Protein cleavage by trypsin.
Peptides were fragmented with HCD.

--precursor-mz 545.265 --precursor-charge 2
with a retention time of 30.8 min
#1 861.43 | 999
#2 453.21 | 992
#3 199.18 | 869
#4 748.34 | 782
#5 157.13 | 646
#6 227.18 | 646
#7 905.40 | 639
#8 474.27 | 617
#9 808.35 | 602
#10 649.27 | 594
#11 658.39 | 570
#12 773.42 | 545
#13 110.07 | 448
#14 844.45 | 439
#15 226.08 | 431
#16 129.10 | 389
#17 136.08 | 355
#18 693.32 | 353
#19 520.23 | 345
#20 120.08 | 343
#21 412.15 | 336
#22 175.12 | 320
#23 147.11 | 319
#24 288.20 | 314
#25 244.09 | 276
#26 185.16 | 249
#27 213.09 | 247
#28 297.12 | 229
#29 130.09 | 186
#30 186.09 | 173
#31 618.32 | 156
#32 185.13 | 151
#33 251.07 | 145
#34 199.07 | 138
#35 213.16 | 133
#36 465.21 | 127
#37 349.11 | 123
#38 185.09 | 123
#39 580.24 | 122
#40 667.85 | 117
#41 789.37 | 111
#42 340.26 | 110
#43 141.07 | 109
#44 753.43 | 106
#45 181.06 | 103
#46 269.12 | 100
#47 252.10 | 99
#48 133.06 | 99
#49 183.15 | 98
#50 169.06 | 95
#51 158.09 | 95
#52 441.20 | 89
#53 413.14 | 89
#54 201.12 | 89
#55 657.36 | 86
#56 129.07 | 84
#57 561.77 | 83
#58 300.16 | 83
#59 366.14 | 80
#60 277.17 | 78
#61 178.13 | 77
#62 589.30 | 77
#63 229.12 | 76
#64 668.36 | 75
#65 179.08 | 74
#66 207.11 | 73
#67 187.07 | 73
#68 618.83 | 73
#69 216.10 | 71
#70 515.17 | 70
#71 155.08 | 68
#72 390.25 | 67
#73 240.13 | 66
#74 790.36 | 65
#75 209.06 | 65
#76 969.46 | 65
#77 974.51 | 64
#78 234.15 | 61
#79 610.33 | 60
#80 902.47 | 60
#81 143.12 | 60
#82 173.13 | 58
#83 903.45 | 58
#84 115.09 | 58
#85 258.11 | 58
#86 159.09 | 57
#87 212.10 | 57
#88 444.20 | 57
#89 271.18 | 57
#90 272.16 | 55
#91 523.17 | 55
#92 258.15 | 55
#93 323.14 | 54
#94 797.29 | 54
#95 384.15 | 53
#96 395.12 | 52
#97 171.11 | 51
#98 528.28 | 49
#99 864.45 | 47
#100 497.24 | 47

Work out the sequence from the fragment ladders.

Precursor (2+) at m/z 545.265: neutral mass 1088.515 Da.

y series, C-terminal end first, starting from the mass of water plus a proton (19.018):
y1 147.11: +128.09 = K
y2 234.15: +87.04 = S
y4 465.21: +231.06 = a gap, perhaps A + C(+57.02)
y5 580.24: +115.03 = D
y6 693.32: +113.08 = L/I
y7 808.35: +115.03 = D
y8 905.40: +97.05 = P
Intact peptide (MH+) less the final y ion: 184.12 = a gap, perhaps A + L/I

Reading, N- to C-terminus: [gap 184.12]PDLD[gap 231.06]SK (unresolved stretches are given as masses). Any L could be I.

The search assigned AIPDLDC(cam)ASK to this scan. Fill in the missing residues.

184.12 Da is AI, whose residues add up to 184.121.
231.06 Da is C(cam)A, whose residues add up to 231.068.
Total: 1088.517 Da calculated, 1088.515 Da from the precursor.

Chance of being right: 99%
Peaks accounted for: 129.10 -> y1-H2O | 130.09 -> y1-NH3 | 147.11 -> y1 | 157.13 -> a2 | 185.13 -> b2 | 234.15 -> y2 | 441.20 -> PDLD internal | 444.20 -> y8-H2O++ | 453.21 -> y8++ | 465.21 -> y4 | 580.24 -> y5 | 693.32 -> y6 | 808.35 -> y7 | 905.40 -> y8
Probable co-eluting peptide: LIIVEGC(cam)QR (2+), giving 175.12 -> y1 | 227.18 -> b2 | 340.26 -> b3 | 520.23 -> y4 | 649.27 -> y5 | 748.34 -> y6 | 861.43 -> y7 | 974.51 -> y8